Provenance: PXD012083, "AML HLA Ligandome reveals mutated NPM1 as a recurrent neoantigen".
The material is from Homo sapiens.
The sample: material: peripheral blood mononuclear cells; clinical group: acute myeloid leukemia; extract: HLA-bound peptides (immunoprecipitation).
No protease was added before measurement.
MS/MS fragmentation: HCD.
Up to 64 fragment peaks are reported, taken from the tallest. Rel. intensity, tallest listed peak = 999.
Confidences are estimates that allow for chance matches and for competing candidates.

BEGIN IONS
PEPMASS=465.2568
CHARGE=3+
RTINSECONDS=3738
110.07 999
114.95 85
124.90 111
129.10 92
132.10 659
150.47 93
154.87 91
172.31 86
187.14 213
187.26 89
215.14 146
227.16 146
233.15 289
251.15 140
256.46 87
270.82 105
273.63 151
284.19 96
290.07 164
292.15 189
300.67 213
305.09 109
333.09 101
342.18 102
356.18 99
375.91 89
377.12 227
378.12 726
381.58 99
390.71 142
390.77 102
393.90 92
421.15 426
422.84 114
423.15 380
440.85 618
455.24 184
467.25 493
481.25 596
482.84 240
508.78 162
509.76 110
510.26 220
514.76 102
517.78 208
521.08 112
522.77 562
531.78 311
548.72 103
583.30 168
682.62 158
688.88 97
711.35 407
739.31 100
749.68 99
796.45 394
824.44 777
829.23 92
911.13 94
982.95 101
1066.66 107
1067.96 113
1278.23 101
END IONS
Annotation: imm. H 110.07; y(1) 132.10; y(2)-H2O 215.14; y(2) 233.15; b(5)(2+) 292.15; b(6)(2+) 356.18; b(4) 455.24; b(8)(2+) 481.25; b(9)-H2O(2+) 522.77; b(9)(2+) 531.78; b(5) 583.30; b(6) 711.35; a(7) 796.45; b(7) 824.44
Top hit: SPRNQQLHTVTL, almost certain
Modified residues: none; Elemental formula: C59H100N20O19; Share of listed intensity explained: 42%; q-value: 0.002; Neutral mass: 1392.749 Da